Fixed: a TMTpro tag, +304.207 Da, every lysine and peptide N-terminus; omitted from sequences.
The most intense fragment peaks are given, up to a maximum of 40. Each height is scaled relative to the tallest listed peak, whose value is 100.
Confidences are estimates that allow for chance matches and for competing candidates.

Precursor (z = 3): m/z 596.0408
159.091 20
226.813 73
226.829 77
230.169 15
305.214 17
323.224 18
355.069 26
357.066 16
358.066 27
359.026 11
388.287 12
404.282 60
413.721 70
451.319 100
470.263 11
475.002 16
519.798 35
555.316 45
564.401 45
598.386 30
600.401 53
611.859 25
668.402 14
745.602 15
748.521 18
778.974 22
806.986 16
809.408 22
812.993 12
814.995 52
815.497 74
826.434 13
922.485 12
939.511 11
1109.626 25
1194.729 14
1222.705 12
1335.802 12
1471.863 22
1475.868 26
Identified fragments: 451.319 (y1 +K) | 564.401 (y2 +L) | 748.521 (y4 +AI) | 826.434 (b4) | 413.721 (b4 2+) | 939.511 (b5 +L) | 470.263 (b5 2+) | 519.798 (b6 2+ +V) | 1109.626 (b7 +A) | 555.316 (b7 2+) | 1222.705 (b8 +I) | 611.859 (b8 2+) | 1335.802 (b9 +L) | 668.402 (b9 2+) | 809.408 (b4-NH3) | 922.485 (b5-NH3) | 305.214 (intact tag)
Candidates, best first:
1. SRYDLVAILK (confidence 99%)
Elemental formula: C70[13C]14H142N16[15N]4O21 | Monoisotopic mass: 1785.1010 Da | Mass error: -0.2 ppm | Matched intensity: 41% | Bond coverage: 6 of 9 | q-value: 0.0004 | Precursor neutral mass: 1785.101 Da | Residues the ladder does not order: S1-D4

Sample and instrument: Enzyme used for proteolysis: trypsin. Data acquired on Orbitrap Fusion Lumos.